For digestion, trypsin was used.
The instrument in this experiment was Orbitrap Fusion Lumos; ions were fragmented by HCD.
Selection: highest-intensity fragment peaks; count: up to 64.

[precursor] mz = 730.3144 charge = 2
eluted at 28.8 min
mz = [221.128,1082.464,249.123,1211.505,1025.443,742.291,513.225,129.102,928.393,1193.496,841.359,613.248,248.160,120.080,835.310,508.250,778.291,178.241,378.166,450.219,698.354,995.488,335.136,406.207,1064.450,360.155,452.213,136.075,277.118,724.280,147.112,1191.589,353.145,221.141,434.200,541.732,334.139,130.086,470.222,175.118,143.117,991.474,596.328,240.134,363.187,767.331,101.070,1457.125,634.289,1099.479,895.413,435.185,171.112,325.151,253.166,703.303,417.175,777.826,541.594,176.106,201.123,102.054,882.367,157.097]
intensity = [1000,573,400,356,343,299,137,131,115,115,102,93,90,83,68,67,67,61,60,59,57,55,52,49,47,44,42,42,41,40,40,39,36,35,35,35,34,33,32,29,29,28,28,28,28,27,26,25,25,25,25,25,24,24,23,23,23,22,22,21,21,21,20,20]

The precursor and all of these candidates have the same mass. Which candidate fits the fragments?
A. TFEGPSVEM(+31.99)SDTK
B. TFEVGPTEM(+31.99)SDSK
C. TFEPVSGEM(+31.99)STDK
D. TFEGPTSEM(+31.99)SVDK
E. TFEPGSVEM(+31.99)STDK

Answer: A (TFEGPSVEM(+31.99)SDTK).

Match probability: 0.90
Fragment assignments: 147.112 (y1+), 248.160 (y2+), 363.187 (y3+), 450.219 (y4+), 613.248 (y5+), 742.291 (y6+), 841.359 (y7+), 928.393 (y8+), 1025.443 (y9+), 513.225 (y9++), 1082.464 (y10+), 541.732 (y10++), 1211.505 (y11+), 249.123 (b2+), 378.166 (b3+), 435.185 (b4+), 129.102 (y1-H2O+), 130.086 (y1-NH3+), 724.280 (y6-H2O+), 1064.450 (y10-H2O+), 1193.496 (y11-H2O+), 360.155 (b3-H2O+), 417.175 (b4-H2O+), 221.128 (a2+), 277.118 (int FE), 334.139 (int FEG), 102.054 (immonium E), 120.080 (immonium F)